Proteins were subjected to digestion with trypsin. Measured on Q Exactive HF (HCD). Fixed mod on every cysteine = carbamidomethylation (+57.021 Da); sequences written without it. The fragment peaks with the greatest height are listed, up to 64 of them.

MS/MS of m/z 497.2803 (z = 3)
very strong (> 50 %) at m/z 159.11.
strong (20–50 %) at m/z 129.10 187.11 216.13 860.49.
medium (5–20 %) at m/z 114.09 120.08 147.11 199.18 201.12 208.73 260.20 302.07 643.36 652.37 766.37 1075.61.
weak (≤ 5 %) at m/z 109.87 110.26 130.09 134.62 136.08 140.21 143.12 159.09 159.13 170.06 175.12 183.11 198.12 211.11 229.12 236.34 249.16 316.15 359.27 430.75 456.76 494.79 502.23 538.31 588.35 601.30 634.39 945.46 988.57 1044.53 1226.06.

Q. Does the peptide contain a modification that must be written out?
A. No modification to report.

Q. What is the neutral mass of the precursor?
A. 1488.819 Da [(m/z − 1.00728) × 3].

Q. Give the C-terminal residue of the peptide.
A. Lysine (K)

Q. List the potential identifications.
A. SVEVSKPEFQVLK
Chance of being right: 99%
Alternatives: none close

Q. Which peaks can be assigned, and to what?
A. Imm-F 120.08, y(1)-H2O 129.10, y(1)-NH3 130.09, y(1) 147.11, a(2) 159.11, b(2) 187.11, internal-SK-H2O 198.12, internal-VE-CO 201.12, internal-VE-H2O 211.11, internal-SK 216.13, internal-VE 229.12, y(2) 260.20, b(3) 316.15, y(3) 359.27, y(7)²⁺ 430.75, y(8)²⁺ 494.79, internal-PEFQ 502.23, y(9)²⁺ 538.31, internal-PEFQV 601.30, y(5) 634.39, y(11)-H2O²⁺ 643.36, y(11)²⁺ 652.37, y(7) 860.49, y(8) 988.57, y(9) 1075.61

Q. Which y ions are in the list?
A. y1, y2, y3, y5, y7, y8, y9 and y11.

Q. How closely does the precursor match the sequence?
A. m/z calculated: 497.2802. Resulting error: +0.2 ppm.

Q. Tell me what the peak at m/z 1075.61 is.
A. The peak at m/z 1075.61 belongs to y(9), i.e. the last 9 residues (SKPEFQVLK), charge 1+.

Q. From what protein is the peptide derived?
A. Flagellar motor switch phosphatase FliY (BSQ49_10860, A0A3Q8CAC0, Liquorilactobacillus hordei), residues 264 to 276.